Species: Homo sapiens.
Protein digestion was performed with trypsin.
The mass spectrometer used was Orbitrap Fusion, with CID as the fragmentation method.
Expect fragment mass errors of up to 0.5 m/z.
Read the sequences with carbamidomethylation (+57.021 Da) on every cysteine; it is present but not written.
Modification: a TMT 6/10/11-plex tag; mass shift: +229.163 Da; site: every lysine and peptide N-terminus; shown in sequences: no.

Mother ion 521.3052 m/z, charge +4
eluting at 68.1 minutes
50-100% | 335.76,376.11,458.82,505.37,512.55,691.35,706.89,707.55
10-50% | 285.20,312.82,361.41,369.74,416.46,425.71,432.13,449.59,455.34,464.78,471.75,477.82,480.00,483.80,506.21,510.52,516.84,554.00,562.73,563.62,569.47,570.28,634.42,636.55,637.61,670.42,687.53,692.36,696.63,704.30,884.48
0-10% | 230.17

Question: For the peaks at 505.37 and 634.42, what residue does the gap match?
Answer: Here the gap is 129.05, a match for glutamate (E) with its residue mass of 129.04.

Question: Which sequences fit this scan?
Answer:
* AMHTPKPAVGEEK: 0.99

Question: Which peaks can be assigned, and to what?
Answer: y2 (505.37), y9²⁺ (706.89), y1 (376.11), b4²⁺ (335.76), y4 (691.35), b9³⁺ (464.78), prec-H2O⁴⁺ (516.84), b3 (569.47), y9³⁺ (471.75), y7²⁺ (480.00), b6-H2O²⁺ (554.00), b2 (432.13), y4+i (692.36), y2+i (506.21), b4 (670.42), b9²⁺ (696.63), b3+i (570.28), b10³⁺ (483.80), b3²⁺ (285.20), b6²⁺ (562.73), y3 (634.42), b9-H2O²⁺ (687.53)

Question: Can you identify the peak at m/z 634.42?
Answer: Ion: y3. m/z: 634.42. Corresponds to the last 3 residues (EEK), charge 1+.

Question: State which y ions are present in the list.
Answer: y1, y2, y3, y4, y7 and y9.